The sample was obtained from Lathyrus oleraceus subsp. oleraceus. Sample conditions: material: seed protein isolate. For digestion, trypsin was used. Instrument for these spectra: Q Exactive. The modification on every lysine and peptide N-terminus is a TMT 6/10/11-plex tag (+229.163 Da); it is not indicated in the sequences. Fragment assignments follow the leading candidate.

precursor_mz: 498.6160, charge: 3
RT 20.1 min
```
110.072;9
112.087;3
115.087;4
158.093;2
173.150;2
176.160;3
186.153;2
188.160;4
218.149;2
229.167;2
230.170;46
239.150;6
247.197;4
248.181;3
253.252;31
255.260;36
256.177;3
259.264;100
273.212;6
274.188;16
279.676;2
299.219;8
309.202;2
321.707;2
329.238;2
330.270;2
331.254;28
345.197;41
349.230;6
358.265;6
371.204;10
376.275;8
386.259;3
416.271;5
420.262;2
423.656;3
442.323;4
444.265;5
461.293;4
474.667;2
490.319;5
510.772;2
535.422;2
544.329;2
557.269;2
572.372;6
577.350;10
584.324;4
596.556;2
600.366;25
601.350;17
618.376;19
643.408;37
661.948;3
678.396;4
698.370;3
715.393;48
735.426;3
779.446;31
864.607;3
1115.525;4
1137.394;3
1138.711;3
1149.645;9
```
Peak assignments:
376.275  y1+ +K
490.319  y2+ +N
577.350  y3+ +S
678.396  y4+ +T
779.446  y5+ +T
1149.645  y8+ +VRD
345.197  b1+ +D
444.265  b2+ +V
600.366  b3+ +R
715.393  b4+ +D
358.265  y1-H2O+
698.370  b4-NH3+
416.271  a2+
572.372  a3+
371.204  internal-VRD
112.087  imm R-NH3
230.170  intact tag
Best hit: DVRDTTSNK [near certain]
Modified residues: only the fixed ones
Theoretical neutral mass: 1492.8251 Da
Share of listed intensity explained: 39%
Backbone bonds with an ion: 8 of 8
Precursor neutral mass: 1492.826 Da
Order not fixed by the main ion series: none